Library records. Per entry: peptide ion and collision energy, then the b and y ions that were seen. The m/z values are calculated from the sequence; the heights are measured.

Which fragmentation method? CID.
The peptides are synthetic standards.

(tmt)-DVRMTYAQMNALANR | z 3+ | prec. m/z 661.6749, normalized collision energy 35
272.664	2 "y5^2"
300.687	4 "b3^2"
345.197	22 "b1"
360.199	3 "y3"
395.205	1 "y7^2"
416.731	2 "b5^2"
444.266	1 "b2"
473.283	5 "y4"
498.263	4 "b6^2"
533.781	4 "b7^2"
544.320	7 "y5"
597.811	14 "b8^2"
663.331	1 "b9^2"
720.352	25 "b10^2"
755.871	32 "b11^2"
770.380	2 "y13^2"
789.404	13 "y7"
812.413	17 "b12^2"
819.914	100 "y14^2"
847.931	12 "b13^2"
904.953	14 "b14^2"
917.462	6 "y8"
988.499	5 "y9"
1066.555	2 "b7"
1151.563	2 "y10"
1194.614	1 "b8"
1252.610	1 "y11"
1383.651	1 "y12"

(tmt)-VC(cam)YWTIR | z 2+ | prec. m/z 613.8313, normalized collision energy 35
175.119	8 "y1"
288.203	8 "y2"
329.239	51 "b1"
389.251	8 "y3"
489.269	34 "b2"
575.330	17 "y4"
652.333	45 "b3"
738.393	34 "y5"
838.412	56 "b4"
898.424	100 "y6"
939.460	98 "b5"
1052.544	38 "b6"

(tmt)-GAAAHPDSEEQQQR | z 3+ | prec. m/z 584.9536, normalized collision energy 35
175.119	1 "y1"
303.178	2 "y2"
319.185	16 "b5^2"
425.224	16 "b7^2"
429.266	9 "b3"
431.236	4 "y3"
468.740	3 "b8^2"
500.303	37 "b4"
533.262	4 "b9^2"
559.295	100 "y4"
597.783	4 "b10^2"
627.279	2 "y10^2"
637.362	60 "b5"
661.812	3 "b11^2"
688.337	8 "y5"
725.842	3 "b12^2"
734.415	1 "b6"
789.871	3 "b13^2"
817.380	4 "y6"
904.412	19 "y7"
1019.439	6 "y8"
1116.492	22 "y9"